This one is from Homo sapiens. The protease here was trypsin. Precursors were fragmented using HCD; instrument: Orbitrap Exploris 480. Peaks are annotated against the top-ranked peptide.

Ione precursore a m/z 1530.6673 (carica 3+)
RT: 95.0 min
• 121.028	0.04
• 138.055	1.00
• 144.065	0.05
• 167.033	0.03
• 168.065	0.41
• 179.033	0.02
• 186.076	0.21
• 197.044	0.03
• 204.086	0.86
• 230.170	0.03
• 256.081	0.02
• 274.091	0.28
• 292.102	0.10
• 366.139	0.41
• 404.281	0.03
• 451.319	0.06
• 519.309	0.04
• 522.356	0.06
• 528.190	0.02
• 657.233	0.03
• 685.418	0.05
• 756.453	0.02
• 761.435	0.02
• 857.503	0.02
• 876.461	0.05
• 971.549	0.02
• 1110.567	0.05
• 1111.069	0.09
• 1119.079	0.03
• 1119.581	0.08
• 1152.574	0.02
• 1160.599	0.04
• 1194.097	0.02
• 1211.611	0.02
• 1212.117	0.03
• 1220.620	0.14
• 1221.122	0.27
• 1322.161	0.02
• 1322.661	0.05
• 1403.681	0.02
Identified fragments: 138.055 = HexNAc fragment oxonium; 144.065 = HexNAc fragment oxonium; 168.065 = HexNAc-2H2O oxonium; 186.076 = HexNAc-H2O oxonium; 204.086 = HexNAc oxonium; 366.139 = HexHexNAc oxonium; 404.281 = b1; 451.319 = y1; 519.309 = b2; 522.356 = y2; 528.190 = Hex2HexNAc oxonium; 685.418 = y3; 756.453 = y4; 761.435 = b4; 857.503 = y5; 876.461 = b5; 971.549 = y6; 1119.079 = Y0^2+; 1152.574 = b7; 1220.620 = Y1^2+; 1221.122 = Y1^2+ isotope; 1322.161 = Y2^2+; 1322.661 = Y2^2+ isotope
Sequence: [+304.2071]-VDLEDFENNTAYAK[+304.2071] with an N-glycan of about 2353 Da, composition not settled (90%)
Neutral mass: 4588.980 Da